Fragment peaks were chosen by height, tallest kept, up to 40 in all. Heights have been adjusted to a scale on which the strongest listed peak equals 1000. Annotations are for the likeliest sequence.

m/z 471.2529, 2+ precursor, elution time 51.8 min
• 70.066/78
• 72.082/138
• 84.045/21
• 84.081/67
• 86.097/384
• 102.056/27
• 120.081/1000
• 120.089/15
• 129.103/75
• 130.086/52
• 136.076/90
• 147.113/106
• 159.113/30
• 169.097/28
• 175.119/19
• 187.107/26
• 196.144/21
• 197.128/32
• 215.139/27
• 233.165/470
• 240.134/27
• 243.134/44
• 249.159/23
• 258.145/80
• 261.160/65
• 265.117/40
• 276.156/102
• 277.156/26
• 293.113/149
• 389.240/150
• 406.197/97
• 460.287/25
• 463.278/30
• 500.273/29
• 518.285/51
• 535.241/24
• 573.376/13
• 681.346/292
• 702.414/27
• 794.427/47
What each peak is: {"147.11": "y1 +K", "276.16": "y2 +E", "389.24": "y3 +L", "518.29": "y4 +E", "681.35": "y5 +Y", "794.43": "y6 +L", "261.16": "b2 +FL", "129.10": "y1-18", "130.09": "y1-17", "258.15": "y2-18", "500.27": "y4-18", "233.17": "a2", "215.14": "int EL-28", "243.13": "int EL", "249.16": "int LY-28", "265.12": "int YE-28", "277.16": "int LY", "293.11": "int YE", "406.20": "int LYE", "535.24": "int YELE", "84.05": "Imm-E-18", "84.08": "Imm-K-17", "86.10": "Imm-L/I", "102.06": "Imm-E", "120.08": "Imm-F", "136.08": "Imm-Y"}
Proposed peptides:
* FLYELEK | 99%
Modified residues: none | Mass error: +0.7 ppm | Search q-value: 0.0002 | From protein: RH49330p (Sccpdh2, Q9VG81) | Protein positions: 258-264 | Species: Drosophila melanogaster | Precursor neutral mass: 940.491 Da | Order not fixed by the main ion series: none

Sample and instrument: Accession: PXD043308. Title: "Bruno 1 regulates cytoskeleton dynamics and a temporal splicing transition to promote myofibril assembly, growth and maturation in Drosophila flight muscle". The sample was obtained from Drosophila melanogaster. Sample details: material: flight muscle. The protease used was trypsin. Fragmentation: HCD; instrument: Q Exactive HF.